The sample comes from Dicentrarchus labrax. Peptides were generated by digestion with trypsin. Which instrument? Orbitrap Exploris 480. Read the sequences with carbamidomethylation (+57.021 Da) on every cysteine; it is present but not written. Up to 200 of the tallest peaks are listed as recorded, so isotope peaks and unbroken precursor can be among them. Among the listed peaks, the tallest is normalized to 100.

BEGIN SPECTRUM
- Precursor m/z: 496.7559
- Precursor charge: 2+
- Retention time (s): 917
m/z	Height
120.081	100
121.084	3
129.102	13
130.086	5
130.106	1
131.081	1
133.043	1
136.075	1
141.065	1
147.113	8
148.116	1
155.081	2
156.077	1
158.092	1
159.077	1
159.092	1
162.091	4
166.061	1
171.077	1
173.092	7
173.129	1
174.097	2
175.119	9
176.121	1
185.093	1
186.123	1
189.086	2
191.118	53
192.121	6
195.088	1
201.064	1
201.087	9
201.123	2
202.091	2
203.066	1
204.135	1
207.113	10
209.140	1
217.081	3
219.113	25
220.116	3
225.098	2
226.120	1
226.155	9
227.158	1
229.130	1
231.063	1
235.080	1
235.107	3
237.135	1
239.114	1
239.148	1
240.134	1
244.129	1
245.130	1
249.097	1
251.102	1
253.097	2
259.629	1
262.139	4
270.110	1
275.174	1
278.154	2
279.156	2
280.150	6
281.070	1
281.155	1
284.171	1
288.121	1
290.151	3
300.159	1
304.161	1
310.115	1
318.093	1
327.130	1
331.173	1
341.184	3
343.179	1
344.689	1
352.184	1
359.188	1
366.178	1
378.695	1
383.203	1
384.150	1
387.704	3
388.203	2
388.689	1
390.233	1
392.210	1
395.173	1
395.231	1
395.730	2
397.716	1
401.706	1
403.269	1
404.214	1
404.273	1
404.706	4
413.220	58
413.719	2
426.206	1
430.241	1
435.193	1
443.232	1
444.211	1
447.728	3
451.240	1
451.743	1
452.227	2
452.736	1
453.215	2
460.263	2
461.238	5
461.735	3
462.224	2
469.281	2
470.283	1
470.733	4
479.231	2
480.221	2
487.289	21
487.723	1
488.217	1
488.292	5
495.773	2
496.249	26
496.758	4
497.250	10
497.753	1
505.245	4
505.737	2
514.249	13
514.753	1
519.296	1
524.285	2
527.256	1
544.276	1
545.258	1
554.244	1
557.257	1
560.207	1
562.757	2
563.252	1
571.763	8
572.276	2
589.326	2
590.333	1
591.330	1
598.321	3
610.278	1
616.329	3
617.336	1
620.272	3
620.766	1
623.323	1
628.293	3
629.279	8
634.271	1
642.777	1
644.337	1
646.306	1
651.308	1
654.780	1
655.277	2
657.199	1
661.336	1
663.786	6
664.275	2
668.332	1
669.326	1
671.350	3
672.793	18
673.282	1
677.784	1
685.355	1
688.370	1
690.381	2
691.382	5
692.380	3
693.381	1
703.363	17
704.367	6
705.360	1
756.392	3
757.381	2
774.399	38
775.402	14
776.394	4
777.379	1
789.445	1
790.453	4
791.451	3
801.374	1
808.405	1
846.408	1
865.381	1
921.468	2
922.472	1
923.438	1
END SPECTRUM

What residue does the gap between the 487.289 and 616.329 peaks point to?
Delta = 129.040; match: glutamate (E) (residue mass 129.043).

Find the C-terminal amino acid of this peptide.
Lysine, i.e. K.

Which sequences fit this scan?
AFASEPKDK (very high, 99%)

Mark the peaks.
120.081 immonium F | 121.084 immonium F M+1 | 129.102 y1-H2O | 130.086 y1-NH3 | 130.106 y1-H2O M+1 | 131.081 internal AS-CO | 141.065 internal AS-H2O | 147.113 y1 | 148.116 y1 M+1 | 159.077 internal AS | 189.086 internal SE-CO | 191.118 a2 | 192.121 a2 M+1 | 217.081 internal SE | 219.113 b2 | 220.116 b2 M+1 | 226.155 internal PK | 227.158 internal PK M+1 | 244.129 y2-H2O | 262.139 y2 | 270.110 internal ASE-H2O | 288.121 internal ASE | 290.151 b3 | 300.159 y5-NH3++ | 341.184 internal PKD | 343.179 y6-H2O++ | 352.184 y6++ | 378.695 y7-H2O++ | 387.704 y7++ | 388.203 y7++ M+1 | 390.233 y3 | 452.227 y8-H2O++ | 461.238 y8++ | 469.281 y4-H2O | 470.283 y4-H2O M+1 | 487.289 y4 | 488.217 b5-H2O | 488.292 y4 M+1 | 496.758 prec++ | 598.321 y5-H2O | 616.329 y5 | 617.336 y5 M+1 | 685.355 y6-H2O | 703.363 y6 | 704.367 y6 M+1 | 756.392 y7-H2O | 774.399 y7 | 775.402 y7 M+1 | 921.468 y8 | 922.472 y8 M+1